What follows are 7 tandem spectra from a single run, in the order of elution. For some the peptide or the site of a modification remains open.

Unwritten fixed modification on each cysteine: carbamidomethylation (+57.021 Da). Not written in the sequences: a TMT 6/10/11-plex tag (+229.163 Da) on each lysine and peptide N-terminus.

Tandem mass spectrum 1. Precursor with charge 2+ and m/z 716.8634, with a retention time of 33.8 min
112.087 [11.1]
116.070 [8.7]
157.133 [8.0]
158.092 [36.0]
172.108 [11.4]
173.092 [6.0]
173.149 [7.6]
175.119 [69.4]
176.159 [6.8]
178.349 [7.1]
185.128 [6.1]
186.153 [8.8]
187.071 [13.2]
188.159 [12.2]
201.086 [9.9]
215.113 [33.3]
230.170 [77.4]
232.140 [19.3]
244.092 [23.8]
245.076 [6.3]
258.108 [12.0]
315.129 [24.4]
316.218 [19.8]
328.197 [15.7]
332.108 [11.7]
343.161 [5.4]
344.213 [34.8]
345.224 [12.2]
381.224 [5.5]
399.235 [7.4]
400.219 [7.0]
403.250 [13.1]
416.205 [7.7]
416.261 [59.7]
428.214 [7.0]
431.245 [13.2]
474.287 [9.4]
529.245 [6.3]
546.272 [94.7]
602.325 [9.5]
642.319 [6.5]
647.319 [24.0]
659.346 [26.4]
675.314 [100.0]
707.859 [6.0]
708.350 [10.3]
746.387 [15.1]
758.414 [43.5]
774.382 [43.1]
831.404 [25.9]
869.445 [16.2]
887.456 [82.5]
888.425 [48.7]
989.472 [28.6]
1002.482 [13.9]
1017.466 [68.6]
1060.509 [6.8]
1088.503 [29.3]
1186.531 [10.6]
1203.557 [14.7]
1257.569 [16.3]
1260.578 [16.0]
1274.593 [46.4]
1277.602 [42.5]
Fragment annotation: y(1) (175.119), y(2) (232.140), y(3) (345.224), y(4) (416.261), y(6) (602.325), y(7) (659.346), y(8) (758.414), y(9) (887.456), y(10) (1002.482), b(1) (344.213), b(2) (431.245), b(3) (546.272), b(4) (675.314), b(5) (774.382), b(6) (831.404), b(7) (888.425), b(8) (1017.466), b(9) (1088.503), y(1)-NH3 (158.092), y(2)-NH3 (215.113), y(3)-NH3 (328.197), y(4)-NH3 (399.235), y(7)-NH3 (642.319), y(9)-H2O (869.445), b(3)-NH3 (529.245), a(1) (316.218), a(2) (403.250), a(4) (647.319), a(5) (746.387), a(8) (989.472), a(9) (1060.509), precursor-H2O^2 (707.859), precursor-NH3^2 (708.350), internal AL-CO (157.133), internal EA-CO (173.092), internal AL (185.128), internal GE (187.071), internal EA (201.086), internal GGE (244.092), internal DE (245.076), internal GEA (258.108), internal GGEA (315.129), internal SDE (332.108), internal EVGG (343.161), immonium R-NH3 (112.087), whole tag (230.170)
Potential peptides:
#1 NSDEVGGEALGR (near certain)
Modifications: only the fixed ones | Mass error: -2.4 ppm | Explained intensity: 84% | Bond coverage: 11 of 11

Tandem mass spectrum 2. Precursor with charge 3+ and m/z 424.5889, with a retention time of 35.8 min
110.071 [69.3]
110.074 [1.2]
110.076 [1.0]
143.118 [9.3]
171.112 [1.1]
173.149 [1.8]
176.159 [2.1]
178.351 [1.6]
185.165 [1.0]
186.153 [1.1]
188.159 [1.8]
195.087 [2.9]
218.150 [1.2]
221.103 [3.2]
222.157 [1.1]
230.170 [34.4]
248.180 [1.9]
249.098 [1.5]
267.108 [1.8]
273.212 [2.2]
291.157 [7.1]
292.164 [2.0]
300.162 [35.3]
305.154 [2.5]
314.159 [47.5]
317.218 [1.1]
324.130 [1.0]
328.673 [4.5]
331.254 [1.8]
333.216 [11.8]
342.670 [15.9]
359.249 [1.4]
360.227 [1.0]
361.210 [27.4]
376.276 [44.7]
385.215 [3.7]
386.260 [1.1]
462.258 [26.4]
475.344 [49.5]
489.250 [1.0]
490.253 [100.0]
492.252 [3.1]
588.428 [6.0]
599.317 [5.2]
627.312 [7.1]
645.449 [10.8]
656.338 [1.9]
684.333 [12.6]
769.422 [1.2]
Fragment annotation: y(1) (376.276), y(2) (475.344), y(3) (588.428), y(4) (645.449), b(1) (361.210), b(2) (490.253), b(3) (627.312), b(3)^2 (314.159), b(4) (684.333), b(4)^2 (342.670), y(1)-NH3 (359.249), b(3)-H2O^2 (305.154), a(1) (333.216), a(2) (462.258), a(3) (599.317), a(4) (656.338), internal GI-CO (143.118), internal GI (171.112), internal HG (195.087), internal EH-H2O (249.098), internal EH (267.108), internal EHG (324.130), immonium H (110.071), whole tag (230.170)
Potential peptides:
#1 MEHGIVK (near certain)
Modifications: only the fixed ones | Mass error: -1.9 ppm | Explained intensity: 85% | Bond coverage: 6 of 6

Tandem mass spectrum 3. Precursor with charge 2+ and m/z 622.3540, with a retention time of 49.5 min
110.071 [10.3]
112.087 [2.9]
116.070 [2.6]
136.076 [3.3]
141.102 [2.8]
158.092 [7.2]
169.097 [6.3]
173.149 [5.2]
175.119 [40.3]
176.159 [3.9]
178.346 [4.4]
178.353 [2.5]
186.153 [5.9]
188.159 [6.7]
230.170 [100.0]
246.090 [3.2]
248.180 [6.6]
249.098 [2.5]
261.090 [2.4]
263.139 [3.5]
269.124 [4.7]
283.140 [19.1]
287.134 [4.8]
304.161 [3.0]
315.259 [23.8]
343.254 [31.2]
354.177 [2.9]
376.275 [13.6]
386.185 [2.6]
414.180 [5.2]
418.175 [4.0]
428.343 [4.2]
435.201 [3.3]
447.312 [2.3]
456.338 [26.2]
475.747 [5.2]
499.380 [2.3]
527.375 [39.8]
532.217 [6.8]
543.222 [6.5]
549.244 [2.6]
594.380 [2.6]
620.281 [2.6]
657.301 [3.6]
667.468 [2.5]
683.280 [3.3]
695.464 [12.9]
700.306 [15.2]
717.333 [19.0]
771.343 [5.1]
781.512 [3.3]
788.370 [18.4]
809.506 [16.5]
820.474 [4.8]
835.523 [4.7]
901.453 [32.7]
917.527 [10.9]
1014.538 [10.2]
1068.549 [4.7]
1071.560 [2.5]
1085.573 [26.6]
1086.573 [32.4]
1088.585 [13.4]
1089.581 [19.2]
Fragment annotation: y(1) (175.119), y(2) (304.161), y(3) (435.201), y(4) (549.244), y(5) (620.281), y(6) (717.333), y(7) (788.370), y(8) (901.453), b(1) (343.254), b(2) (456.338), b(3) (527.375), b(5) (695.464), b(6) (809.506), y(1)-NH3 (158.092), y(2)-NH3 (287.134), y(3)-NH3 (418.175), y(4)-NH3 (532.217), y(6)-NH3 (700.306), y(7)-NH3 (771.343), a(1) (315.259), a(2) (428.343), a(3) (499.380), a(5) (667.468), a(6) (781.512), internal AP-CO (141.102), internal AP (169.097), internal NM (246.090), internal ME (261.090), internal PAN (283.140), internal APAN (354.177), internal PANM (414.180), internal PANME (543.222), immonium R-NH3 (112.087), whole tag (230.170)
Potential peptides:
#1 IIAPANMER (near certain)
Modifications: only the fixed ones | Mass error: -1.8 ppm | Explained intensity: 68% | Bond coverage: 8 of 8

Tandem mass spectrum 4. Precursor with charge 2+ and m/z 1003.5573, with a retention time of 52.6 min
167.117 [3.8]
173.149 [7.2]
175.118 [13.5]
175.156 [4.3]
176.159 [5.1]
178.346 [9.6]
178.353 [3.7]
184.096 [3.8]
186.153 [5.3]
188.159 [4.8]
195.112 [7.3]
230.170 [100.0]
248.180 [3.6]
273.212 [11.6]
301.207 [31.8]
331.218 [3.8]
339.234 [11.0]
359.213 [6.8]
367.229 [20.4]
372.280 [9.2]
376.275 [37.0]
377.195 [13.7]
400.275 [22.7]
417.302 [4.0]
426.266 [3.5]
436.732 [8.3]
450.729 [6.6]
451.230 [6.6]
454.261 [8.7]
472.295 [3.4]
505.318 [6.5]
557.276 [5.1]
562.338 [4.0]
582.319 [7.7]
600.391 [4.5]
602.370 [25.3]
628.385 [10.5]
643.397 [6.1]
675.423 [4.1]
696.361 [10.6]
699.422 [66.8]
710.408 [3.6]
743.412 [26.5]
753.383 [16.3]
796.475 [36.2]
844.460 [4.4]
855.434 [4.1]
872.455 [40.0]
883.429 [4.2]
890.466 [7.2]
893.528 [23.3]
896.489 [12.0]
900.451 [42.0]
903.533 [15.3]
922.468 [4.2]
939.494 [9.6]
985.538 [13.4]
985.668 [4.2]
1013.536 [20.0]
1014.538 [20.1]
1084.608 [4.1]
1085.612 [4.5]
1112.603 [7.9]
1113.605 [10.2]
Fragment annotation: y(1) (376.275), y(2) (505.318), y(3) (602.370), y(4) (699.422), y(5) (796.475), y(6) (893.528), b(1) (367.229), b(2) (454.261), b(3) (582.319), b(4) (696.361), b(5) (753.383), b(6) (900.451), b(7) (1013.536), b(8) (1112.603), b(6)-NH3 (883.429), a(1) (339.234), a(2) (426.266), a(6) (872.455), a(7) (985.538), a(8) (1084.608), internal PP-CO (167.117), internal PP (195.112), whole tag (230.170), b(7) iso1 (1014.538), a(8) iso1 (1085.612), b(8) iso1 (1113.605)
Potential peptides:
#1 HSQNGFIVPPPPEK picked at isotope +1 (very likely)
Modifications: only the fixed ones | Explained intensity: 64% | Bond coverage: 13 of 13

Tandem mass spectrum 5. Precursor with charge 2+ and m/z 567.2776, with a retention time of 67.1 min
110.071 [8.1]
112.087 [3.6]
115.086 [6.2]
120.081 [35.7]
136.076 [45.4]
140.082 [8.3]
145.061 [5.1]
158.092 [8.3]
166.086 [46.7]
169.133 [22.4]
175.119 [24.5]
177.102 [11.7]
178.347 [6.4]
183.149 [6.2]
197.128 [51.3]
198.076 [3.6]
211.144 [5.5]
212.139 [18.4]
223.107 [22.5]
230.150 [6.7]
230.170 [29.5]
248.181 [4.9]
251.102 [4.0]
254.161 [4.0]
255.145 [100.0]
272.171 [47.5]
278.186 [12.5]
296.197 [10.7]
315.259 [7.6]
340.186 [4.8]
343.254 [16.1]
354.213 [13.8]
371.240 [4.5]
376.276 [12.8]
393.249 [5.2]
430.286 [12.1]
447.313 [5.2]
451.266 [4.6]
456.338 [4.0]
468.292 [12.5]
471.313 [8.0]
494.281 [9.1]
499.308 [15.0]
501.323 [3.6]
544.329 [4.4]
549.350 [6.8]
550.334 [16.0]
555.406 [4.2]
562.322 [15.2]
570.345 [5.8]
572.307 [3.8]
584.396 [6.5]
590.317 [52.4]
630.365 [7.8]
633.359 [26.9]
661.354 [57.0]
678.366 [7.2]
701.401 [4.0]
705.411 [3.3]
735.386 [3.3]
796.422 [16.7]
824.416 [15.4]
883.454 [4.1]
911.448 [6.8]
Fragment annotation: y(1) (166.086), y(2) (223.107), b(1) (343.254), b(2) (430.286), b(3) (590.317), b(4) (661.354), b(5) (824.416), b(6) (911.448), b(3)-H2O (572.307), a(1) (315.259), a(3) (562.322), a(4) (633.359), a(5) (796.422), a(6) (883.454), immonium F (120.081), immonium Y (136.076), whole tag (230.170)
Potential peptides:
#1 LSCAYSGF (near certain)
Modifications: only the fixed ones | Mass error: -1.7 ppm | Explained intensity: 43% | Bond coverage: 7 of 7 | Source protein: Junctional adhesion molecule A (F11R, Q9Y624) | Species: Homo sapiens

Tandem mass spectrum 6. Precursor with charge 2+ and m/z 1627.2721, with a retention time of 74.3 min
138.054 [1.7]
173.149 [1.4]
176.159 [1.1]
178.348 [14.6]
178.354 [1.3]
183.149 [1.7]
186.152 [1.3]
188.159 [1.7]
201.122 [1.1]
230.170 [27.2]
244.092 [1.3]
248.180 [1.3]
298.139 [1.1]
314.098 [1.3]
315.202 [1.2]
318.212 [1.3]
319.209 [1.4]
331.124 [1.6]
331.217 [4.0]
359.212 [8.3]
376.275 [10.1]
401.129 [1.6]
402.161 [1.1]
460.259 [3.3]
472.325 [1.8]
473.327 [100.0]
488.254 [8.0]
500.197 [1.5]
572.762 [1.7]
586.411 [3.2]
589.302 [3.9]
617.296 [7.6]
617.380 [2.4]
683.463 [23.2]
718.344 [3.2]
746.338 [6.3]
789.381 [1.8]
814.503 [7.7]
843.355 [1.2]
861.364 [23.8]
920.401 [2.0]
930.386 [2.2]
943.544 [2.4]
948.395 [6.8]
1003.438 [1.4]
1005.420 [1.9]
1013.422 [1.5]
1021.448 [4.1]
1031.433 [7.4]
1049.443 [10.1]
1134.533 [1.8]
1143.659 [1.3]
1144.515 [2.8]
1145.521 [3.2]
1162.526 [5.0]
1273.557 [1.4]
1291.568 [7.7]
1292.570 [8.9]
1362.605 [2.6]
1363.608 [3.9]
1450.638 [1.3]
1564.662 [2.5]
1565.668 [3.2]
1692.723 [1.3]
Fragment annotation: y(1) (376.275), y(2) (473.327), y(3) (586.411), y(4) (683.463), y(5) (814.503), y(6) (943.544), y(8) (1143.659), b(1) (359.212), b(2) (488.254), b(3) (617.296), b(4) (746.338), b(5) (861.364), b(6) (948.395), b(7) (1049.443), b(8) (1162.526), b(9) (1291.568), b(10) (1362.605), b(12) (1564.662), b(13) (1692.723), b(5)-H2O (843.355), b(6)-H2O (930.386), b(7)-H2O (1031.433), b(8)-H2O (1144.515), b(9)-H2O (1273.557), a(1) (331.217), a(2) (460.259), a(3) (589.302), a(4) (718.344), a(6) (920.401), a(7) (1021.448), a(8) (1134.533), internal TV (201.122), internal DQ (244.092), internal SDQ (331.124), internal ASDQ (402.161), whole tag (230.170), b(8)-H2O iso1 (1145.521), b(9) iso1 (1292.570), b(10) iso1 (1363.608), b(12) iso1 (1565.668)
Potential peptides:
#1 EEEEDSTIEASDQVSDDTVEMPLPK picked at isotope +2 (near certain)
Modifications: only the fixed ones | Explained intensity: 87% | Bond coverage: 19 of 24 | Source protein: Nucleoprotein TPR (TPR, P12270) | Species: Homo sapiens

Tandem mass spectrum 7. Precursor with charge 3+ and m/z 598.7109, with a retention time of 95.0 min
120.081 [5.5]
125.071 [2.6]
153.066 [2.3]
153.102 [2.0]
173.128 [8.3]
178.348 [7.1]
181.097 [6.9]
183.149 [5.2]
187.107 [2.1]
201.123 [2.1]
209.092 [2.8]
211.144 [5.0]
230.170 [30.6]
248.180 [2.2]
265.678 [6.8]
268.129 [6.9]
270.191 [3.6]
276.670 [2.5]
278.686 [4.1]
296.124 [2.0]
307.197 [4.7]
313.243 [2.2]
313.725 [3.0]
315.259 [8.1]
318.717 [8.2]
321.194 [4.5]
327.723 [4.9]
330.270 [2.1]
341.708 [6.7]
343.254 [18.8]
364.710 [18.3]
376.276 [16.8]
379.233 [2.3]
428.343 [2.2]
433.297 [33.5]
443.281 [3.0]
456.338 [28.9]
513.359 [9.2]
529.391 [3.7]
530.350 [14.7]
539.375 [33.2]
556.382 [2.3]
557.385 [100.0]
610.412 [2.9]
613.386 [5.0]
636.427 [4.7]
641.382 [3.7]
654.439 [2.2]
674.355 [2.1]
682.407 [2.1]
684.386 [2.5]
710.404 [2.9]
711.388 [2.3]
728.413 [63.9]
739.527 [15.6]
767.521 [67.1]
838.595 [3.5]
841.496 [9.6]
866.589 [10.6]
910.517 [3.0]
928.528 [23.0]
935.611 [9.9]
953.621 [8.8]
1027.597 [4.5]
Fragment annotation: y(1) (376.276), y(2) (433.297), y(3) (530.350), y(3)^2 (265.678), y(4) (613.386), y(4)^2 (307.197), y(5) (728.413), y(5)^2 (364.710), y(6) (841.496), y(7) (928.528), y(8) (1027.597), b(1) (343.254), b(2) (456.338), b(3) (557.385), b(4) (654.439), b(5) (767.521), b(6) (866.589), b(7) (953.621), y(5)-H2O (710.404), y(5)-NH3 (711.388), y(7)-H2O (910.517), b(3)-H2O (539.375), b(4)-H2O (636.427), b(7)-H2O (935.611), a(1) (315.259), a(2) (428.343), a(3) (529.391), a(5) (739.527), a(6) (838.595), internal T[Dehydrated]P-CO (153.102), internal SL-CO (173.128), internal T[Dehydrated]P (181.097), internal PL-CO (183.149), internal VS (187.107), internal SL (201.123), internal PL (211.144), internal DT[Dehydrated]P (296.124), whole tag (230.170)
Potential peptides:
#1 ILTPLVSLDT[Dehydrated]PGK (likely)
#2 ILTPLVSLD[Dehydrated]TPGK (long shot)
The site of the modification is ambiguous.

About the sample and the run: The study covers Homo sapiens and Mus musculus. Conditions of this sample: material: patient-derived xenograft tumor; clinical group: ER-positive breast cancer; fraction: 04. Cleaved with trypsin. MS2 spectra: HCD, acquired on LTQ Orbitrap.